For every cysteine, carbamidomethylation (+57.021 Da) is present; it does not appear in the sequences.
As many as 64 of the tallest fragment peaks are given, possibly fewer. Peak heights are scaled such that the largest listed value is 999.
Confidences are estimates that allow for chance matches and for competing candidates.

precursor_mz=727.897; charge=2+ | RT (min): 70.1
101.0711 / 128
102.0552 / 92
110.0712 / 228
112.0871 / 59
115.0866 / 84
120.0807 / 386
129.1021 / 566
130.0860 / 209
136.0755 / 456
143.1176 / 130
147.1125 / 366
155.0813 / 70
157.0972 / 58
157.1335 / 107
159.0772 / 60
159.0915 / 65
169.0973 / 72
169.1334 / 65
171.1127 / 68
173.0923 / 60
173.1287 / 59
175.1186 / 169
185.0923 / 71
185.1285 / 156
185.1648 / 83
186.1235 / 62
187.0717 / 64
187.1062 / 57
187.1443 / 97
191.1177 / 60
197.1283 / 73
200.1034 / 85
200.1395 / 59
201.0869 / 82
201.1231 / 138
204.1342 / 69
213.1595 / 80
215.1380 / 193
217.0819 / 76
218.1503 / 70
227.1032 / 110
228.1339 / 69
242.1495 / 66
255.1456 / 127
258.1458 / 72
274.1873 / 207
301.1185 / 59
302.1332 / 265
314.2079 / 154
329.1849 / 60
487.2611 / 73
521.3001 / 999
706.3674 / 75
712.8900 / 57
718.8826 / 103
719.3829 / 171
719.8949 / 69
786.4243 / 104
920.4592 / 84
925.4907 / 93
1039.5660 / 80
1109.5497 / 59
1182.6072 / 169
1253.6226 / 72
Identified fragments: 175.1186: y1; 487.2611: y5; 786.4243: y7; 521.3001: y9^2+; 185.1285: b2; 1039.5660: b9; 255.1456: y2-NH3; 925.4907: y8-NH3; 157.1335: a2; 719.3829: precursor-NH3^2+; 112.0871: immonium R-NH3; 159.0915: immonium W
Peptide call: LANDVRWLASGPR
Confidence in the match: 80%
Competing matches: IANDVRWLASGPR (15%)

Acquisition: Palaeoproteomic analysis of dental calculus from premodern commoners buried in an urban cemetery, used to identify dietary proteins and assess the accessibility of food items. Calculus from each individual was extracted separately, and EDTA and pellet fractions were analysed by LC-MS/MS alongside bone collagen stable isotope analysis. Recorded for this sample: organism: Homo sapiens; material: dental calculus (archaeological). Protease: trypsin. Peptides were fragmented with HCD and the spectra were recorded on Q Exactive Plus.